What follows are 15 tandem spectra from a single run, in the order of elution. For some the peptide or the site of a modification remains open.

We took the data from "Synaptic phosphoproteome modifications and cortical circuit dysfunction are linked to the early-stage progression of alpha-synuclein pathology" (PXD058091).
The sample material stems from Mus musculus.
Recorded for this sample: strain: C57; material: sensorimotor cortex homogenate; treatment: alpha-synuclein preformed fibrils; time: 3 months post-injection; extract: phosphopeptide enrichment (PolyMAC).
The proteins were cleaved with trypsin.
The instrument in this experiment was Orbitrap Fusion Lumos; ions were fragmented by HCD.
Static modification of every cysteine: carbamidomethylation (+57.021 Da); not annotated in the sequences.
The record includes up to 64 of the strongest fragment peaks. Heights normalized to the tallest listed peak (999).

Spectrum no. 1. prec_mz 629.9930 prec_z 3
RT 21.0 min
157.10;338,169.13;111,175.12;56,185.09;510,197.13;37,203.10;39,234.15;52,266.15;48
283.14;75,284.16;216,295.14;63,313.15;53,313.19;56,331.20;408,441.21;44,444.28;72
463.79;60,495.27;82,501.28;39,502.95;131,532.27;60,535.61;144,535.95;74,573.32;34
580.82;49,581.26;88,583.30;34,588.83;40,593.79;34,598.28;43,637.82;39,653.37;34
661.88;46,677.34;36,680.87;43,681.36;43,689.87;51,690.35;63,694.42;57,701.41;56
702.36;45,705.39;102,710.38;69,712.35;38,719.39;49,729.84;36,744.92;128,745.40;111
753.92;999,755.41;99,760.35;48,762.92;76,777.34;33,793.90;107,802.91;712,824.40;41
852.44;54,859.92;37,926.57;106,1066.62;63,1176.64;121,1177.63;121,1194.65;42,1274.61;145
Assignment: SPVPSQQAS[Phospho]PKKELPSK
P(correct): 99%
Ions assigned:
157.10: a2
169.13: int PV-CO
185.09: b2
197.13: int PV
234.15: y2
266.15: b3-H2O
284.16: b3
295.14: int PSQ-H2O
313.15: int PSQ
313.19: y3-H2O
331.20: y3
441.21: int PSQQ
444.28: y4
463.79: y8++
535.61: y14+++
573.32: y5
661.88: y12-H3PO4++
705.39: y13-H3PO4++
753.92: y14-H3PO4++
793.90: y14-H2O++
802.91: y14++
852.44: y15++
926.57: y8
1066.62: y10-H3PO4

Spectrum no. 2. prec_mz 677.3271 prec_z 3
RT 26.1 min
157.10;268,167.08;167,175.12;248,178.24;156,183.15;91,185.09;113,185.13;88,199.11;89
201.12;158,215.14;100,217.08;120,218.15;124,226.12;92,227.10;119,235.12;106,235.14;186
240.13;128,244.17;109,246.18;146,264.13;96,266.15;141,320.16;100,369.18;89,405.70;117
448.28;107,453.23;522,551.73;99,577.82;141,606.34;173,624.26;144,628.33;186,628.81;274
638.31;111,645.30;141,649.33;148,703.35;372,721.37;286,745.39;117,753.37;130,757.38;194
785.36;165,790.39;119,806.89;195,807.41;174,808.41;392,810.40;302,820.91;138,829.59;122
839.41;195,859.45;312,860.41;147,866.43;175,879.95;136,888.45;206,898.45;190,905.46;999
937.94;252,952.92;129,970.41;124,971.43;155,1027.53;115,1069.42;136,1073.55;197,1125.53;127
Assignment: GVYVNRTS[Phospho]PAPSDSATTVK
P(correct): 90%
Other possibilities: GVYVNRT[Phospho]SPAPSDSATTVK (10%)
Ions assigned (best match):
157.10: b2
246.18: y2
266.15: int PAP
320.16: b3
448.28: y4
453.23: y9++
606.34: y6
703.35: y7-H2O
721.37: y7
757.38: y15-H3PO4++
790.39: y8-H2O
808.41: y8
859.45: b8-H3PO4
888.45: y17-H3PO4++
905.46: y9
1027.53: b10-H3PO4
1073.55: y11

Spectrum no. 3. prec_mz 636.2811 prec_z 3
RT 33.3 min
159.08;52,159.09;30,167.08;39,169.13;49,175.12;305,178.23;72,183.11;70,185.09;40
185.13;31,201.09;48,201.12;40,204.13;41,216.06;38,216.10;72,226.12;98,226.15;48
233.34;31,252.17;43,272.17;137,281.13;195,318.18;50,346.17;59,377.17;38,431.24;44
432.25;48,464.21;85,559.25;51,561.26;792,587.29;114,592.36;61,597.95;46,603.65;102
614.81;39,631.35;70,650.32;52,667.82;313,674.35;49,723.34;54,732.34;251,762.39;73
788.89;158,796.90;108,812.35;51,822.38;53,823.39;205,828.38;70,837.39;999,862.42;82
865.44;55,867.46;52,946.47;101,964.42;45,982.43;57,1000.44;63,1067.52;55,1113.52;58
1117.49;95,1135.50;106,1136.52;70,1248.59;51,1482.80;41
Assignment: YS[Phospho]LEGGRSDSTIPSSDR
P(correct): 99%
Ions assigned:
167.08: int PS-H2O
175.12: y1
185.09: int PS
281.13: y5++
346.17: b3-H3PO4
464.21: y4
561.26: y5
667.82: y13++
674.35: y6
723.34: y14-H2O++
732.34: y14++
788.89: y15++
823.39: y16-H3PO4++
862.42: y8
1135.50: b11-H3PO4
1248.59: b12-H3PO4

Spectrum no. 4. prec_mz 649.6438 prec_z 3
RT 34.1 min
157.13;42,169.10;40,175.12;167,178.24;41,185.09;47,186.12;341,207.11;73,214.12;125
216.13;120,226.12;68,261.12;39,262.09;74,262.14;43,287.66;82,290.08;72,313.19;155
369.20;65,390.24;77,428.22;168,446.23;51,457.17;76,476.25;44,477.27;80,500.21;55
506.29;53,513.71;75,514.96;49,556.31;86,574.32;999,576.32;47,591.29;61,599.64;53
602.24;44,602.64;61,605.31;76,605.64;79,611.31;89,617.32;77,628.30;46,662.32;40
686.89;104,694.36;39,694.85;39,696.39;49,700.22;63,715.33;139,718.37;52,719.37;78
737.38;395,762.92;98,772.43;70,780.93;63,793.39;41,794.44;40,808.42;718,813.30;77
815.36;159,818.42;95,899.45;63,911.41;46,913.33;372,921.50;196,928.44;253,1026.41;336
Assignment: NVS[Phospho]KSDSDLIAYPSKDK
P(correct): 40%
Other possibilities: NVSKS[Phospho]DSDLIAYPSKDK (35%); NVSKSDS[Phospho]DLIAYPSKDK (20%)
Ions assigned (best match):
185.09: int PS
186.12: a2
214.12: b2
216.13: int KS
261.12: int YP
262.14: y2
287.66: y5++
313.19: int PSK
369.20: y6++
390.24: y3
428.22: int PSKD
457.17: b8++
476.25: int YPSK
477.27: y4
513.71: b9++
556.31: y5-H2O
574.32: y5
719.37: y6-H2O
737.38: y6
808.42: y7
815.36: b8-H3PO4
818.42: y15-H3PO4++
913.33: b8
921.50: y8
928.44: b9-H3PO4
1026.41: b9

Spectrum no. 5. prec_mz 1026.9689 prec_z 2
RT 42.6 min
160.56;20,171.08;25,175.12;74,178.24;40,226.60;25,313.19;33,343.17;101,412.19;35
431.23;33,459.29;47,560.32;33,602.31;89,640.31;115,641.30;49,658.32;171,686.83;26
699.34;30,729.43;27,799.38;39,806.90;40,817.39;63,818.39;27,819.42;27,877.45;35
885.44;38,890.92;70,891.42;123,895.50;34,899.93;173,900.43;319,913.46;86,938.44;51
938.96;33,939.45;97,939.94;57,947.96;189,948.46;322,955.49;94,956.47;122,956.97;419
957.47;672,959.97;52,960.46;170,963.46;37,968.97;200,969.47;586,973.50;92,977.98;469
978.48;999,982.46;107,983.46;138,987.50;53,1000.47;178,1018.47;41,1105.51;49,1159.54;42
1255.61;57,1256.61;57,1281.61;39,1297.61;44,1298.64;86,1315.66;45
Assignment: RGES[Phospho]LDNLDSQRPGSWR
P(correct): 75%
Other possibilities: RGESLDNLDS[Phospho]QRPGSWR (15%)
Ions assigned (best match):
175.12: y1
343.17: b3
412.19: b4-H3PO4
602.31: y5
640.31: b6-H3PO4
806.90: y14-H3PO4++
890.92: b16-H3PO4++
891.42: b16-H3PO4++ 13C
899.93: y16-H3PO4++
900.43: y16-H3PO4++ 13C
955.49: y8-H2O
956.47: y8-NH3
973.50: y8
977.98: precursor-H3PO4++
978.48: precursor-H3PO4++ 13C
982.46: b9-H3PO4
1018.47: precursor-NH3++
1298.64: y11-NH3
1315.66: y11

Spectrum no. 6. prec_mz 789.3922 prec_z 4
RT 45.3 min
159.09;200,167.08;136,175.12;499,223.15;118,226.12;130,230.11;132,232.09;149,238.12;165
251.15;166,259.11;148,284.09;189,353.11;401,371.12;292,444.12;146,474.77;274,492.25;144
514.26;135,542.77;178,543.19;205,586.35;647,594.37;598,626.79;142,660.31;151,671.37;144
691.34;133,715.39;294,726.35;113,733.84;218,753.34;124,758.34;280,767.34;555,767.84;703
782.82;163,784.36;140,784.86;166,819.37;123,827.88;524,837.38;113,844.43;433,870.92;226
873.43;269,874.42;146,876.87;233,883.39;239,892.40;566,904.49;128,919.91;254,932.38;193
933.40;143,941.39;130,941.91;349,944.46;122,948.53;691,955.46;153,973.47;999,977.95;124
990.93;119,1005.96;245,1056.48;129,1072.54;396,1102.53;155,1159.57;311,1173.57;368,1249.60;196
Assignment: HLEELEEKSAT[Phospho]PPPAEPASLPQEPPKPR
P(correct): 35%
Other possibilities: HLEELEEKS[Phospho]ATPPPAEPASLPQEPPKPR (25%)
Ions assigned (best match):
175.12: y1
223.15: a2
251.15: b2
474.77: y8++
594.37: y5
870.92: b16-H3PO4++
904.49: y17++
919.91: b16++
948.53: y8
1249.60: b11-H3PO4

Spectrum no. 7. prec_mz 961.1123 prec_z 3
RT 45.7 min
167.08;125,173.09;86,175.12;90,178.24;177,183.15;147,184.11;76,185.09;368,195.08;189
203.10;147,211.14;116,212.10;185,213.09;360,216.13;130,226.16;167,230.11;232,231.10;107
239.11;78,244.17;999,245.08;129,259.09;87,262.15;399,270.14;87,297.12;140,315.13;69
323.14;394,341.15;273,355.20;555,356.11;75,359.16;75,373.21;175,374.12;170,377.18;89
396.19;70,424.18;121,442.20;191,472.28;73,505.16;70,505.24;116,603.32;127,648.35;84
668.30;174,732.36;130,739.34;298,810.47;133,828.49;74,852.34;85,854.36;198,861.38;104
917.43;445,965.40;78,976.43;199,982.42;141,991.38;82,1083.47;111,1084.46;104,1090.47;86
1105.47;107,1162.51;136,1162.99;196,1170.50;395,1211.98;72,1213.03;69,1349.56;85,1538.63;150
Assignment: TTSKPLISVT[Phospho]AQSSTESTQDAYQDSR
P(correct): 20%
Other possibilities: TTSKPLISVTAQS[Phospho]STESTQDAYQDSR (20%); TTSKPLISVTAQSS[Phospho]TESTQDAYQDSR (15%); TTSKPLIS[Phospho]VTAQSSTESTQDAYQDSR (10%)
Ions assigned (best match):
175.12: y1
185.09: b2-H2O
203.10: b2
262.15: y2
315.13: int QDA
377.18: y3
505.24: y4
668.30: y5
732.36: b14-H2O++
739.34: y6
810.47: b8-H2O
828.49: b8
854.36: y7
965.40: y8-NH3
982.42: y8
1083.47: y9
1170.50: y10

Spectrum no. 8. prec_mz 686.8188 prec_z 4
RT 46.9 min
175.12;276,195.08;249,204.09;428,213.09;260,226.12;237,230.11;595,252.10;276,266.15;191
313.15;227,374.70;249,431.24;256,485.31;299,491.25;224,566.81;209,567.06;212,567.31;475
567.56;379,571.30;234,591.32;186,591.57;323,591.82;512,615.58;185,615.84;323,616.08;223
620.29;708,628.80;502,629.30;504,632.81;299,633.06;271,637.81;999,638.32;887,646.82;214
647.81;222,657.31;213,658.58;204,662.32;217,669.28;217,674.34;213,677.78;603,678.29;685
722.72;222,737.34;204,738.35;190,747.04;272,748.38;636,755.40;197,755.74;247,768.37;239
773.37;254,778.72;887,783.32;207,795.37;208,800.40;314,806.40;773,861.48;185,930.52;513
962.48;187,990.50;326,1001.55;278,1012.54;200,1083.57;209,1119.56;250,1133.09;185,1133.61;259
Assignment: TQT[Phospho]PSETRDISISEEEIKESQEK
P(correct): 75%
Other possibilities: TQTPS[Phospho]ETRDISISEEEIKESQEK (10%)
Ions assigned (best match):
213.09: b2-NH3
230.11: b2
313.15: b3-H3PO4
374.70: y6++
431.24: y7++
491.25: y4
620.29: y5
662.32: precursor-H3PO4++++
674.34: y17+++
748.38: y6
768.37: y13++
778.72: y20+++
861.48: y7
990.50: y8
1119.56: y9

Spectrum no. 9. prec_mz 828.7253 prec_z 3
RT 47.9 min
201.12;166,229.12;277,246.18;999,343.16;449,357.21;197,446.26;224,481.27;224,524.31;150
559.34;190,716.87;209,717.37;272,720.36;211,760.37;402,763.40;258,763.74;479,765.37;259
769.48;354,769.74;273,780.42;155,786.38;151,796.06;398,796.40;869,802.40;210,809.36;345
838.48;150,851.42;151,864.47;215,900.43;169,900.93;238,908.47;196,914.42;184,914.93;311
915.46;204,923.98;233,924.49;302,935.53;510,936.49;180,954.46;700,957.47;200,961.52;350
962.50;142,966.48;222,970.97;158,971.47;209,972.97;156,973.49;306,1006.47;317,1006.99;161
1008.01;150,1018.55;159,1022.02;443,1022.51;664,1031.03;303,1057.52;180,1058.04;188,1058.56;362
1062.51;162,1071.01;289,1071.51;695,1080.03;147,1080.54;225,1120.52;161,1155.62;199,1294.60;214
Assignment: LDNVGETRS[Phospho]PQDRS[Phospho]PILAEVK
P(correct): 90%
Other possibilities: LDNVGET[Phospho]RSPQDRS[Phospho]PILAEVK (10%)
Ions assigned (best match):
201.12: a2
229.12: b2
246.18: y2
343.16: b3
357.21: y3-H2O
446.26: y4
524.31: int PILAE
559.34: y5
716.87: y12++
717.37: y12++ 13C
769.48: y7
796.06: precursor-H3PO4+++
796.40: precursor-H3PO4+++ 13C
809.36: b14-H3PO4++
914.42: b16-H3PO4++
914.93: b16-H3PO4++ 13C
936.49: y8
954.46: b9-H3PO4
970.97: b17-H3PO4++
971.47: b17-H3PO4++ 13C
972.97: y17-H3PO4++
1006.47: b18-H3PO4++
1022.51: y18-H3PO4++
1062.51: y18-H2O++
1071.01: b19-H3PO4++
1071.51: y18++
1294.60: b12-H3PO4

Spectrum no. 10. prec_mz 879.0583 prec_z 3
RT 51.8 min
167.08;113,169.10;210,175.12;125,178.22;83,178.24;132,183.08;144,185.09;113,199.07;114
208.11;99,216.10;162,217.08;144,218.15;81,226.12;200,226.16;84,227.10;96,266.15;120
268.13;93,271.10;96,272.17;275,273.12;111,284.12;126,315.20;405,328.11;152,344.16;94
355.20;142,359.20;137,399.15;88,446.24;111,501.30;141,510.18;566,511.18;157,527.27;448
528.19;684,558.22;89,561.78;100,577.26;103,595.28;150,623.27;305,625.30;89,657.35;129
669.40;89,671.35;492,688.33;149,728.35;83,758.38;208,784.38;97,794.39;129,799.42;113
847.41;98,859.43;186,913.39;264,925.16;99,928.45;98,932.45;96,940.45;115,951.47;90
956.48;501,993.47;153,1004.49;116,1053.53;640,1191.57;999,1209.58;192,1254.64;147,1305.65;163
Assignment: [Gln->pyro-Glu]-QAEDTISNASSQLSS[Phospho]PPTSPQSSPR
P(correct): 85%
Other possibilities: [Gln->pyro-Glu]-QAEDTISNASSQLS[Phospho]SPPTSPQSSPR (10%)
Ions assigned (best match):
167.08: int SP-H2O
175.12: y1
183.08: b2
185.09: int SP
199.07: int DT-H2O
216.10: int SQ
217.08: int DT
226.12: int PQ
272.17: y2
273.12: int SNA
284.12: a3
359.20: y3
446.24: y4
510.18: b5-H2O
527.27: y10++
528.19: b5
561.78: y11-H3PO4++
623.27: b6-H2O
671.35: y6
758.38: y7
859.43: y8
913.39: b9
956.48: y9
1053.53: y10
1209.58: y12-H3PO4

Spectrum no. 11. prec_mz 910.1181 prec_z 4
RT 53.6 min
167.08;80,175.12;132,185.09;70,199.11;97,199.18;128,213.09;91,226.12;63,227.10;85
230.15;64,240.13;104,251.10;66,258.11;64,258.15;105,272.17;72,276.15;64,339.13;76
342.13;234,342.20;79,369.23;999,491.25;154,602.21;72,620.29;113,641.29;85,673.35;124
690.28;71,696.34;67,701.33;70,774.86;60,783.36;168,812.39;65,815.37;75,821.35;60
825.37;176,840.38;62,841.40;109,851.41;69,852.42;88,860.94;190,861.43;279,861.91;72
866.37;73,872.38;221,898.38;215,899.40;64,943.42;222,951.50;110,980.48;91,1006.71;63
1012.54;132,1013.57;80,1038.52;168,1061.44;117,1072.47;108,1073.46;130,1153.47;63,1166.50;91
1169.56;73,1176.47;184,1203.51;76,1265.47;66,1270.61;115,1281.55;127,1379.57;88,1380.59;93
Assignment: TPGDFNYAYQKPENAAGS[Phospho]PDEEDYDYESQEK
P(correct): 70%
Other possibilities: TPGDFNYAY[Phospho]QKPENAAGSPDEEDYDYESQEK (15%)
Ions assigned (best match):
199.11: b2
258.15: y2-H2O
276.15: y2
491.25: y4
620.29: y5
783.36: y6
840.38: b15-NH3++
866.37: b8
898.38: y7
1061.44: y8
1176.47: y9

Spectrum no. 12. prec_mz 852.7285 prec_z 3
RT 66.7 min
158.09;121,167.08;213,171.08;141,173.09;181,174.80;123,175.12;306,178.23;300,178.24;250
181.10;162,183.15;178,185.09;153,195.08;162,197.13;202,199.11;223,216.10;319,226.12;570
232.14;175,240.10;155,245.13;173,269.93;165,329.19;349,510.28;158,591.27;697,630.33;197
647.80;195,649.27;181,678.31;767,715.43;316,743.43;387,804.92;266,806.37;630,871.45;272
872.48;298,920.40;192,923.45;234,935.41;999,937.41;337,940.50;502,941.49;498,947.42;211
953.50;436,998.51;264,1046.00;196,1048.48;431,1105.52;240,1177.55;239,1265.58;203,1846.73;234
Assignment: TARPFGIQS[Phospho]PGTSQIEQSPMMGR
P(correct): 85%
Other possibilities: TARPFGIQSPGTS[Phospho]QIEQSPMMGR (10%); TARPFGIQSPGT[Phospho]SQIEQSPMMGR (5%)
Ions assigned (best match):
158.09: y1-NH3
167.08: int SP-H2O
173.09: b2
175.12: y1
185.09: int SP
216.10: int SQ
232.14: y2
245.13: int PF
329.19: b3
591.27: y5
630.33: b6
678.31: y6
715.43: a7
743.43: b7
806.37: y7
935.41: y8
940.50: b9-H3PO4
1048.48: y9

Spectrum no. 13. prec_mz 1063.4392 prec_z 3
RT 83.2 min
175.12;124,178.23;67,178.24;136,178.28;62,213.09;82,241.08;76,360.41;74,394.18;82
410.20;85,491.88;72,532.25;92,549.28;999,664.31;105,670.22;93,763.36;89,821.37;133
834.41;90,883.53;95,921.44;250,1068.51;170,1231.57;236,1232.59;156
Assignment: S[Phospho]AVHYDEDSGSEEETLQYFSAVDPNYR
P(correct): 25%
Other possibilities: SAVHYDEDS[Phospho]GSEEETLQYFSAVDPNYR (20%); SAVHYDEDSGS[Phospho]EEETLQYFSAVDPNYR (20%); SAVHYDEDSGSEEET[Phospho]LQYFSAVDPNYR (15%)
Ions assigned (best match):
175.12: y1
213.09: int DP
532.25: y4-NH3
549.28: y4
664.31: y5
670.22: b12-H2O++
763.36: y6
834.41: y7
921.44: y8
1068.51: y9
1231.57: y10

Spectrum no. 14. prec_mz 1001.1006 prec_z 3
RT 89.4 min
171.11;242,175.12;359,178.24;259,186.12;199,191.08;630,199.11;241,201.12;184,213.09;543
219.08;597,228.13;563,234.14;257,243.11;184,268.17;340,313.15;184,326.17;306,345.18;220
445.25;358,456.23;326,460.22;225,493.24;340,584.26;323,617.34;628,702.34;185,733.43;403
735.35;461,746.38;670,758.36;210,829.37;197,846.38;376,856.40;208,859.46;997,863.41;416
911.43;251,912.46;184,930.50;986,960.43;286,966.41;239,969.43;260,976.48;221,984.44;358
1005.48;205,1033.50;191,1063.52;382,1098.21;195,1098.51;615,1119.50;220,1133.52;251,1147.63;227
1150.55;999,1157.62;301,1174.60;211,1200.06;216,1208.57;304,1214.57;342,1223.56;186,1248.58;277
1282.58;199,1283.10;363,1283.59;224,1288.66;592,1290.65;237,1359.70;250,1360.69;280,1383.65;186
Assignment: GGLYNSMDS[Phospho]LDS[Phospho]NKAMNLALETAAAQR
P(correct): 40%
Other possibilities: GGLYNS[Phospho]MDS[Phospho]LDSNKAMNLALETAAAQR (30%); GGLYNS[Phospho]MDSLDS[Phospho]NKAMNLALETAAAQR (15%)
Ions assigned (best match):
175.12: y1
228.13: b3
445.25: y4
617.34: y6
746.38: y7
859.46: y8
930.50: y9
1033.50: y19-H3PO4++
1157.62: y11
1288.66: y12
1359.70: y13

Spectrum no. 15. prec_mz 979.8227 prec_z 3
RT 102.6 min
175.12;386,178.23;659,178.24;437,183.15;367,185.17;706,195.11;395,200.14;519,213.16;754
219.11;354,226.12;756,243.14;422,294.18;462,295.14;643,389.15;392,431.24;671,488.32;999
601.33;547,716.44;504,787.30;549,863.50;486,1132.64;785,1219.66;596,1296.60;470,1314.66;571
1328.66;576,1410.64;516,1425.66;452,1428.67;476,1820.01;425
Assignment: VLEAS[Phospho]PGRPSSMDTPLSPTAFIDSILR
P(correct): 40%
Other possibilities: VLEASPGRPSSMDTPLS[Phospho]PTAFIDSILR (30%); VLEASPGRPSSMDT[Phospho]PLSPTAFIDSILR (10%)
Ions assigned (best match):
175.12: y1
185.17: a2
213.16: b2
488.32: y4
601.33: y11-H2O++
716.44: y6
863.50: y7
1132.64: y10
1219.66: y11
1410.64: b14-H3PO4